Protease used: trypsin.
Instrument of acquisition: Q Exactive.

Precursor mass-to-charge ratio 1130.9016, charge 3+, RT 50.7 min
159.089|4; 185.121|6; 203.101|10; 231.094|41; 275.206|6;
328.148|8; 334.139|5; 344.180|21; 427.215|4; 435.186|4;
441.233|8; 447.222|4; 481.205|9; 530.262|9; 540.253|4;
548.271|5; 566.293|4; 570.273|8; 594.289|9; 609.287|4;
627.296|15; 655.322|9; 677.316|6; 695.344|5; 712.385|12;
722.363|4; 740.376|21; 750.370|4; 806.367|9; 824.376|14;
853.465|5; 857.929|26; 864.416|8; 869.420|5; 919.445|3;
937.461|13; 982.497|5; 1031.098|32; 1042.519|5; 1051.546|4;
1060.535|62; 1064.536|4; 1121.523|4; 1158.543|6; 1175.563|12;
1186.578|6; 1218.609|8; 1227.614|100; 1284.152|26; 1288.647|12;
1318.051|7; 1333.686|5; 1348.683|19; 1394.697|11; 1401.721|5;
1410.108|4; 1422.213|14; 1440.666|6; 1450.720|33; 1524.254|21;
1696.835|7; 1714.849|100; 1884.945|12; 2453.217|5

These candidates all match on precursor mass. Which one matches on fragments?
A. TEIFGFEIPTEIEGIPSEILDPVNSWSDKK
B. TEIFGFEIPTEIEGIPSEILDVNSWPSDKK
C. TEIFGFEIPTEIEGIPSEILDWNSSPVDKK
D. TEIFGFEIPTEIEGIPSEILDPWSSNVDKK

A, i.e. TEIFGFEIPTEIEGIPSEILDPVNSWSDKK. Matched b and y fragment ions: 22 for A, 20 for B, 20 for C and 20 for D.

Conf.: almost certain, 99%
Peak annotations: {"y2 +KK": 275.21, "y6": 750.37, "y7 +N": 864.42, "y9 +PV": 1060.54, "y10 +D": 1175.56, "y11 +L": 1288.65, "y12 +I": 1401.72, "y15 +PSE": 1714.85, "y15^2": 857.93, "y17 +GI": 1884.95, "y22^2": 1227.61, "y23^2 +I": 1284.15, "y24^2 +E": 1348.68, "y25^2 +F": 1422.21, "y26^2 +G": 1450.72, "y27^2 +F": 1524.25, "b2 +TE": 231.09, "b3 +I": 344.18, "b5 +FG": 548.27, "b6 +F": 695.34, "b7 +E": 824.38, "b8 +I": 937.46, "y9-H2O": 1042.52, "y10-NH3": 1158.54, "y15-H2O": 1696.84, "y22-H2O^2": 1218.61, "b5-H2O": 530.26, "b6-H2O": 677.32, "b7-H2O": 806.37, "b8-H2O": 919.45, "a2": 203.10, "internal-PTE": 328.15, "internal-GFE": 334.14, "internal-IPSE": 427.22, "internal-EIPT": 441.23, "internal-EIFG": 447.22, "internal-FGFE": 481.21, "internal-PTEIE": 570.27, "internal-PTEIEG": 627.30, "internal-PSEILD": 655.32, "Imm-W": 159.09}